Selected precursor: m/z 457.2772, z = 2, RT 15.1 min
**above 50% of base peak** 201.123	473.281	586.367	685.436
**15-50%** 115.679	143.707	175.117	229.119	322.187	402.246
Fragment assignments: 473.281 is y5, 586.367 is y6, 201.123 is a2, 685.436 is y7, 229.119 is b2, 402.246 is y4, 175.117 is y1
Match: EVVLAGAVR
Probability: 99%
Theoretical neutral mass: 912.5393 Da; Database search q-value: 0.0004; Protein: Acetyl-CoA acetyltransferase (CPZ25_015195, A0A4V1GMA6); Precursor neutral mass: 912.540 Da; Order not shown by the fragments: E1-V2, G6-V8

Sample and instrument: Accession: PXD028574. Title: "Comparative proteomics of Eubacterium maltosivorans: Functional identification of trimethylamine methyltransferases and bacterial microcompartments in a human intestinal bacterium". The sample originates from Eubacterium maltosivorans. Recorded for this sample: material: cells; medium: basal medium with 2.5 g/L peptone and 2.5 g/L yeast extract; treatment: betaine; dose: 20 mM; time: late exponential phase. The protease used was trypsin. Instrument: Orbitrap Exploris 480, HCD.